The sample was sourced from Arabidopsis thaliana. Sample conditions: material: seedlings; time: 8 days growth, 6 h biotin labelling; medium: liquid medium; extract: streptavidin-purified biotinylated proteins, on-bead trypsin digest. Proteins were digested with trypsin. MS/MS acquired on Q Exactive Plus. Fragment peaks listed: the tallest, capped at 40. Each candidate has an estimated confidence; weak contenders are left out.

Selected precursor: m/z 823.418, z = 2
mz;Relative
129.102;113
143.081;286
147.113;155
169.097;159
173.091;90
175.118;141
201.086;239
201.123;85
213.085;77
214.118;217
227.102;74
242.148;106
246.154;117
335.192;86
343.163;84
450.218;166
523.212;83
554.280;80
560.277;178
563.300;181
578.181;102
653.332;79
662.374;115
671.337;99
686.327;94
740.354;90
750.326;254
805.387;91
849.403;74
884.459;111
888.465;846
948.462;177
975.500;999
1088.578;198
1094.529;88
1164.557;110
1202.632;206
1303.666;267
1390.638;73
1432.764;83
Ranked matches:
#1 AAAETNLSPEVLDSTK | firm, 99%
Elemental formula: C69H116N18O28
Matched intensity: 69%
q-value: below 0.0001
Precursor neutral mass: 1644.821 Da
Order not fixed by the main ion series: P9-E10, S14-T15
Assigned peaks: {"147.113": "y1", "335.192": "y3", "450.218": "y4", "563.300": "y5", "662.374": "y6", "888.465": "y8", "975.500": "y9", "1088.578": "y10", "1202.632": "y11", "1303.666": "y12", "143.081": "b2", "214.118": "b3", "343.163": "b4", "671.337": "b7", "129.102": "y1-H2O", "653.332": "b7-H2O", "740.354": "b8-H2O", "173.091": "internal AE-CO", "201.086": "internal AE", "201.123": "internal LS", "227.102": "internal PE", "554.280": "internal PEVLD"}